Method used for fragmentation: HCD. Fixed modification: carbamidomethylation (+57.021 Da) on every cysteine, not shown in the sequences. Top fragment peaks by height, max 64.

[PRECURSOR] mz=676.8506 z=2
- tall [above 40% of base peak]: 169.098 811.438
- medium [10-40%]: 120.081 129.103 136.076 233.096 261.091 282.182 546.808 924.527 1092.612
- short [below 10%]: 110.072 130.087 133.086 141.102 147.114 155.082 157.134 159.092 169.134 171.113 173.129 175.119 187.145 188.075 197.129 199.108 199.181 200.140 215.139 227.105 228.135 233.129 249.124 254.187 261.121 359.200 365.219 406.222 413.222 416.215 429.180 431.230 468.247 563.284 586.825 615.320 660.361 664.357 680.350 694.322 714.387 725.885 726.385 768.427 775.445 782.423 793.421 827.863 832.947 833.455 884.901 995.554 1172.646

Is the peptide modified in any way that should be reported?
No, nothing to report.

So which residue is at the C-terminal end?
That is lysine (K).

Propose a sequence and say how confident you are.
MEPAIPVFSFSK
Conf.: firm

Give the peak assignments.
147.114: y1+, 468.247: y4+, 615.320: y5+, 714.387: y6+, 811.438: y7+, 406.222: y7++, 924.527: y8+, 995.554: y9+, 1092.612: y10+, 546.808: y10++, 261.091: b2+, 429.180: b4+, 129.103: y1-H2O+, 130.087: y1-NH3+, 793.421: y7-H2O+, 233.096: a2+, 141.102: PA-CO internal, 169.098: PA internal, 169.134: PV-CO internal, 197.129: PV internal, 199.108: EP-CO internal, 227.105: EP internal, 282.182: PAI internal, 431.230: PVFS internal, 120.081: F immonium